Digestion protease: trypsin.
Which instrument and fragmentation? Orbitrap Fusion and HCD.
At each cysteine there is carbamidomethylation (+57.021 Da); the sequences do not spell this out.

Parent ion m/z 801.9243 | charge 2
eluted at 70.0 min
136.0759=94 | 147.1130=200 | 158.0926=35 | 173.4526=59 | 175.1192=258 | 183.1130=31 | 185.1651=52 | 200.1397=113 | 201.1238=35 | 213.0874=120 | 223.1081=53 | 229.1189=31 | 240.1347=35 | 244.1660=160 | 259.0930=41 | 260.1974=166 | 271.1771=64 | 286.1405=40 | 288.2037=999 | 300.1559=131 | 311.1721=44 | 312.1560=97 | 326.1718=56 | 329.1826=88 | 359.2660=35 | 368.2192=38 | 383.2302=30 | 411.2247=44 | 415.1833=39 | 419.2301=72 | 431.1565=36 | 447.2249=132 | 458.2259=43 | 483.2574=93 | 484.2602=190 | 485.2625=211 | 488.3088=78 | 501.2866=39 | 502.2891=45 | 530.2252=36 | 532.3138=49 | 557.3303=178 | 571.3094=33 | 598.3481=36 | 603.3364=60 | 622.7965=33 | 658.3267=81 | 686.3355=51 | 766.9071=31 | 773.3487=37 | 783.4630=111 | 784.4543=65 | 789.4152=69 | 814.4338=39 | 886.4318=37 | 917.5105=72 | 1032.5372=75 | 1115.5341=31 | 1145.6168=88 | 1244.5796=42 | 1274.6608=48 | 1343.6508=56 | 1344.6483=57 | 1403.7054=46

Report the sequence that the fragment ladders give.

Precursor m/z = 801.9243, charge = 2+, neutral mass = 1601.834 Da.

The y ions, taken from the C-terminus, build up from water plus a proton (19.018):
y1 147.1130: +128.0952 = K
y2 260.1974: +113.0844 = L/I
y3 359.2660: +99.0686 = V
y4 488.3088: +129.0428 = E
y5 603.3364: +115.0276 = D
y6 789.4152: +186.0788 = W
y7 917.5105: +128.0953 = K
y8 1032.5372: +115.0267 = D
y9 1145.6168: +113.0796 = L/I
y10 1274.6608: +129.0440 = E
y11 1403.7054: +129.0446 = E
From the end of the y ladder to the whole peptide (MH+): 199.14 = a gap, perhaps A + K

Beginning at a proton (1.007), read the b ions from the N-terminus:
b2 200.1397: +199.1324 = a gap, perhaps A + K
b3 329.1826: +129.0429 = E
b4 458.2259: +129.0433 = E
b5 571.3094: +113.0835 = L/I
b6 686.3355: +115.0261 = D
b7 814.4338: +128.0983 = K
b9 1115.5341: +301.1003 = a gap, perhaps D + W
b10 1244.5796: +129.0455 = E
b11 1343.6508: +99.0712 = V
Subtract the last b ion from the whole peptide (MH+, less water): 241.18 = a gap, perhaps K + L/I

Partial sequence: [199.1324 Da]EELDKWDEVLK. L stands for leucine or isoleucine, which have the same mass.

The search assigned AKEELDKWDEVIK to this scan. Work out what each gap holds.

- AK: calculated 199.132, observed 199.1324
Whole peptide: calculated 1601.830 Da, measured 1601.834.

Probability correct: 0.99
Annotation: 147.1130: y1 | 260.1974: y2 | 200.1397: b2 | 312.1560: b3-NH3 | 329.1826: b3 | 1145.6168: y9 | 488.3088: y4 | 1032.5372: y8 | 917.5105: y7 | 789.4152: y6 | 603.3364: y5 | 1344.6483: b11 iso1 | 1343.6508: b11 | 686.3355: b6 | 1274.6608: y10 | 1403.7054: y11 | 311.1721: b3-H2O | 458.2259: b4 | 1244.5796: b10 | 814.4338: b7 | 431.1565: int WDE | 530.2252: int WDEV | 359.2660: y3 | 571.3094: b5 | 622.7965: b10^2 | 1115.5341: b9 | 183.1130: b2-NH3